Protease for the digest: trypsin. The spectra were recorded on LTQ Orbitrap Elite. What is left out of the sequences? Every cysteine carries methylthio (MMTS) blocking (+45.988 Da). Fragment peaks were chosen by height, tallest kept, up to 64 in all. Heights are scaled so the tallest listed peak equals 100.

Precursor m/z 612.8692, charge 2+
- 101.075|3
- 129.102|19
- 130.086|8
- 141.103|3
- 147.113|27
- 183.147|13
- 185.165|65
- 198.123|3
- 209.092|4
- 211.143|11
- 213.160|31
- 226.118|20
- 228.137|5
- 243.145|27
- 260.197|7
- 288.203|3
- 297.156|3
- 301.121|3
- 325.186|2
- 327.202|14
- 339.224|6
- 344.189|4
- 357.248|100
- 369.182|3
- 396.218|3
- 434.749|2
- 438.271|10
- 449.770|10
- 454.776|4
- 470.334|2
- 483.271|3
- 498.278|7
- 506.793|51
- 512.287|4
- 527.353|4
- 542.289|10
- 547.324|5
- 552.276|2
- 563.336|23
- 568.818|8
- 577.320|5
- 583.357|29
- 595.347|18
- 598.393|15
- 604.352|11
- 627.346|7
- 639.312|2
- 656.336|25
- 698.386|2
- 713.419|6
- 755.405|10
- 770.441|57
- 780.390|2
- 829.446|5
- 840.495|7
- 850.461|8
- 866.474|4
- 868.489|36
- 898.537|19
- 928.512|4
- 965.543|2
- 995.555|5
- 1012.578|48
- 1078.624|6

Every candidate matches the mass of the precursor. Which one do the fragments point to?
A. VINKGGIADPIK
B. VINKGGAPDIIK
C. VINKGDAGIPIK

VINKGDAGIPIK, choice C.

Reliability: 0.99
Assigned peaks:
- 129.10: y1-H2O
- 130.09: y1-NH3
- 147.11: y1
- 185.17: a2
- 211.14: int(IP)
- 213.16: b2
- 243.15: int(NK)
- 260.20: y2
- 327.20: b3
- 357.25: y3
- 434.75: b9++
- 438.27: b4-NH3
- 449.77: y9++
- 470.33: y4
- 483.27: b10++
- 498.28: y10-NH3++
- 506.79: y10++
- 527.35: y5
- 563.34: y11++
- 598.39: y6
- 604.35: prec-NH3++
- 627.35: b6
- 698.39: b7
- 713.42: y7
- 755.41: b8
- 770.44: y8
- 840.50: a9
- 868.49: b9
- 898.54: y9
- 965.54: b10
- 995.56: y10-NH3
- 1012.58: y10
- 1078.62: b11